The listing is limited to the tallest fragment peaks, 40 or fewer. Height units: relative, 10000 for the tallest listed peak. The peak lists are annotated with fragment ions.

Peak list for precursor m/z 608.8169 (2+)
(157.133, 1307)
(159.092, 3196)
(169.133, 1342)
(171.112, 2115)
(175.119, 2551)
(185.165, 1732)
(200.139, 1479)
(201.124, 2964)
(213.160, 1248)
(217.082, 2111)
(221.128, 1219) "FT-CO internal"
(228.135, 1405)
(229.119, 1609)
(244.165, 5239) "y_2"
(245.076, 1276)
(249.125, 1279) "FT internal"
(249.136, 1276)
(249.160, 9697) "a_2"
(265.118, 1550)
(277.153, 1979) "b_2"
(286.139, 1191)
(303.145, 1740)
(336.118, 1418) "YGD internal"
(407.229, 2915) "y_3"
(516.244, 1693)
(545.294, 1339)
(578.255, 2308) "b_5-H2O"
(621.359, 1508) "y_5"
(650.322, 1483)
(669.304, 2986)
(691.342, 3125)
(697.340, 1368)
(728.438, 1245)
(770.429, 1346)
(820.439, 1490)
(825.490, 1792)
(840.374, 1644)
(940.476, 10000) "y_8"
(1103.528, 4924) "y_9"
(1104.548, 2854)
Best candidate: IYGDFTLYPK
Estimated confidence: confident, 99%
Molecular formula: C60H85N11O16
Monoisotopic mass: 1215.6176 Da
Precursor mass error: +1.4 ppm
Protein match: lipoate--protein ligase (aq_1952, O67765)
Position in protein: 288-297
Precursor neutral mass: 1215.619 Da
Stretches of unproven order: G3-F5, T6-L7, P9-K10

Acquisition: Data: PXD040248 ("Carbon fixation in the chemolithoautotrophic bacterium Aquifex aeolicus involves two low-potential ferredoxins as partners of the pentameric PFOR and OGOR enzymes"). The sample is from Aquifex aeolicus. Digestion of the proteins employed trypsin. The peptide ions were fragmented by HCD; the mass spectrometer was Q Exactive.